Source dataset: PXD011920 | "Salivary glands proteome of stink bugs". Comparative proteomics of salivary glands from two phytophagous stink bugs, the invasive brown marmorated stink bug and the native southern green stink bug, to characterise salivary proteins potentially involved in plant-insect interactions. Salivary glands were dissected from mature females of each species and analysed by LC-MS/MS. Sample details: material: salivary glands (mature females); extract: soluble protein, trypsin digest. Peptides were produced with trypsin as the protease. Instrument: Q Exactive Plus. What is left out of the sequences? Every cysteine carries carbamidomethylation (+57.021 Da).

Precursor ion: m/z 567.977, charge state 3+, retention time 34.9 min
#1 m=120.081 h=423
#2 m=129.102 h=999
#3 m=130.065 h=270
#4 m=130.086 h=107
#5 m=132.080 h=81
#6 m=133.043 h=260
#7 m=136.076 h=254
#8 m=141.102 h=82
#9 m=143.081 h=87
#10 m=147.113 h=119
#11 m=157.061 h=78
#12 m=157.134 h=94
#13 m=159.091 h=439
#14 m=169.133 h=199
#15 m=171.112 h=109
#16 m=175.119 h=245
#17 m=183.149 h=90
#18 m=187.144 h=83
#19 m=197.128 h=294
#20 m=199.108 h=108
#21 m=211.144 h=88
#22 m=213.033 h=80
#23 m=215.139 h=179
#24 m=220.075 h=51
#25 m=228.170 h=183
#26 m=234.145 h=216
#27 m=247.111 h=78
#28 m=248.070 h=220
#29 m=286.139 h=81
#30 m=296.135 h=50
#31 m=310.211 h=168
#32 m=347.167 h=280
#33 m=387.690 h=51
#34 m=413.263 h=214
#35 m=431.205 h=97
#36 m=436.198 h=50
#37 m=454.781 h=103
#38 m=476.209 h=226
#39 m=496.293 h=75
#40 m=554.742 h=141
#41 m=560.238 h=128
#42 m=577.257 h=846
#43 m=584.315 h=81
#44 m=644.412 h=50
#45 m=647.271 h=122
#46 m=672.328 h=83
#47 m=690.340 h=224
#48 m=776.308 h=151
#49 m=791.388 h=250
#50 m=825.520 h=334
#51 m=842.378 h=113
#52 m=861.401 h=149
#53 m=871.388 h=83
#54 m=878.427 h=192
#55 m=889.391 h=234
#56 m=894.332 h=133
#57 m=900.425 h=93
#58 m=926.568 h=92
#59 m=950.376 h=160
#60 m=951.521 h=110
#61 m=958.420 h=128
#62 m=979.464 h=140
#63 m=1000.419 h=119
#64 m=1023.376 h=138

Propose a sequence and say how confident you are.
1. VKPVLWTSTLTEGDR - 0.99

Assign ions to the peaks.
* 159.091 = immonium W
* 175.119 = y1
* 211.144 = b2-NH3
* 228.170 = b2
* 310.211 = internal PVL
* 347.167 = y3
* 431.205 = y8-NH3²⁺
* 476.209 = y4
* 496.293 = internal PVLW
* 577.257 = y5
* 672.328 = y6-H2O
* 690.340 = y6
* 791.388 = y7
* 861.401 = y8-NH3
* 878.427 = y8
* 979.464 = y9

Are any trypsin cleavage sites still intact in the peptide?
Missed cleavages: none.

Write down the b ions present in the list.
b2.

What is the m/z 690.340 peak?
For m/z 690.340, the assignment is y6: the last 6 residues (LTEGDR), charge 1+.